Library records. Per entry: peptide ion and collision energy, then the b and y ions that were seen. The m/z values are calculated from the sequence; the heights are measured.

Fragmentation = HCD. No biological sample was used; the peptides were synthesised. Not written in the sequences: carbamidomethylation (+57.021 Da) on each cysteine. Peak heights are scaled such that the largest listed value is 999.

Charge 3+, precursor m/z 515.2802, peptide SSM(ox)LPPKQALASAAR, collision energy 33
175.071 34 b2
175.119 83 y1
238.135 5 y5^2+
246.156 30 y2
317.193 45 y3
322.107 157 b3
404.225 198 y4
435.191 33 b4
443.229 12 b8^2+
475.262 396 y5
478.747 16 b9^2+
506.799 133 y10^2+
532.244 18 b5
555.325 999 y11^2+
588.346 158 y6
611.867 41 y12^2+
614.324 9 b12^2+
649.842 11 b13^2+
659.383 170 y7
685.385 22 y13^2+
728.901 6 y14^2+
757.391 7 b7
787.442 91 y8
885.450 18 b8
915.537 21 y9
956.487 56 b9
1012.590 77 y10
1069.571 11 b10
1109.643 20 y11

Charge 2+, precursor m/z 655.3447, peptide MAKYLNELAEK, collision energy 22
147.113 125 y1
203.085 120 b2
276.155 57 y2
331.180 231 b3
347.193 95 y3
460.277 60 y4
494.243 262 b4
554.306 999 y9^2+
589.319 38 y5
589.824 205 y10^2+
607.327 172 b5
703.362 222 y6
816.446 435 y7
963.497 39 b8
979.509 914 y8
1034.534 45 b9
1107.604 167 y9
1163.577 131 b10
1178.642 49 y10

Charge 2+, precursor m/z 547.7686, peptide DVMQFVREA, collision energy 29
215.103 637 b2
219.098 15 y2
346.143 127 b3
375.199 420 y3
375.201 420 y6^2+
438.723 11 b7^2+
440.721 316 y7^2+
474.202 71 b4
474.267 373 y4
621.336 999 y5
720.339 12 b6
749.394 735 y6
876.440 46 b7
880.435 643 y7
1005.482 10 b8

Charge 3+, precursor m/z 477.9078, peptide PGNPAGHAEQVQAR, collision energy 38
155.081 591 b2
175.119 331 y1
246.156 113 y2
269.124 408 b3
316.151 181 b7^2+
366.177 64 b4
374.215 198 y3
469.744 327 y8^2+
473.283 275 y4
494.236 109 b6
498.254 197 y9^2+
533.773 136 y10^2+
582.299 669 y11^2+
601.342 311 y5
631.295 82 b7
730.384 549 y6
801.421 999 y7
938.480 157 y8
995.502 469 y9
1066.539 190 y10

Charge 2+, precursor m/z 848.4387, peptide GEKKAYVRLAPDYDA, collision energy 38
187.071 134 b2
205.082 97 y2
443.261 107 b4
514.298 170 b5
558.830 103 b10^2+
580.225 233 y5
1019.516 115 y9
1116.652 177 b10
1182.579 412 y10
1253.616 999 y11
1328.732 138 b12
1381.711 356 y12

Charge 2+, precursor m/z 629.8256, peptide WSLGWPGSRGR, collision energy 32
175.119 83 y1
232.140 48 y2
274.119 128 b2
315.178 132 y6^2+
387.203 15 b3
408.217 75 y7^2+
436.728 98 y8^2+
444.224 110 b4
475.274 11 y4
493.270 189 y9^2+
532.295 38 y5
536.786 195 y10^2+
542.770 9 b10^2+
629.348 999 y6
727.356 14 b6
815.427 36 y7
872.449 117 y8
985.533 65 y9
1027.511 20 b9
1072.565 51 y10
1084.532 27 b10

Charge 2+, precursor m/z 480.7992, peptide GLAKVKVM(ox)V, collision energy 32
118.086 71 y1
171.113 999 b2
242.150 185 b3
265.122 422 y2
299.208 104 b6^2+
348.742 60 b7^2+
360.228 318 y6^2+
364.190 244 y3
370.245 88 b4
395.746 741 y7^2+
422.260 185 b8^2+
452.288 185 y8^2+
469.313 331 b5
492.285 562 y4
591.353 935 y5
597.408 92 b6
696.477 213 b7
719.448 476 y6
790.486 595 y7
843.512 19 b8